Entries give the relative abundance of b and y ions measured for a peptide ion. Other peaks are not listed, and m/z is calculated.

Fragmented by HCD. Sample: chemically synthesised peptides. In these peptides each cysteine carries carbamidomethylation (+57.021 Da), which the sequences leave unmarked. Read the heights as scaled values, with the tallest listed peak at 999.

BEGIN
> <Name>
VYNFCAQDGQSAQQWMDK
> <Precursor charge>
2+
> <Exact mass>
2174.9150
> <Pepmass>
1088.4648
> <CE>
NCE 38
     Mass Abundance assignment
  147.113       659        y1
  262.140       769        y2
  263.139       969        b2
  377.182       949        b3
  393.180       799        y3
  524.250       270        b4
  579.260       999        y4
  707.318       400        y5
  835.377       290        y6
  906.414       300        y7
  993.446       420        y8
 1178.526       280       y10
 1293.553       200       y11
END

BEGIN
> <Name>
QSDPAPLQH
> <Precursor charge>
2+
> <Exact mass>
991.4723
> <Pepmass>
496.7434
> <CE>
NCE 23
     Mass Abundance assignment
  156.077       420        y1
  216.098       140        b2
  284.135        30        y2
  331.125       180        b3
  331.685       460      y6^2
  389.198       110      y7^2
  397.219        50        y3
  494.272       999        y4
  499.215        40        b5
  565.309       100        y5
  662.362       529        y6
  777.389       170        y7
  837.410        50        b8
  864.421        80        y8
END

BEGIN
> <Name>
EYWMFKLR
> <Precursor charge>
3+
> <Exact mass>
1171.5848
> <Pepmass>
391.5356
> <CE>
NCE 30
     Mass Abundance assignment
  175.119       197        y1
  208.653        26      y3^2
  282.187       237      y4^2
  288.203       289        y2
  347.707       434      y5^2
  416.298       592        y3
  440.747       210      y6^2
  563.366       999        y4
  694.407       434        y5
  880.486        13        y6
END

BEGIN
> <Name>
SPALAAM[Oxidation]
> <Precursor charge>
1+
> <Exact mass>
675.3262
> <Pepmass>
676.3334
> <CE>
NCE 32
     Mass Abundance assignment
  166.053       340        y1
  185.092       150        b2
  237.090       370        y2
  256.129       999        b3
  308.127       270        y3
  369.213       529        b4
  421.212       160        y4
  440.250       649        b5
  492.249        40        y5
  511.287       230        b6
  589.301        70        y6
END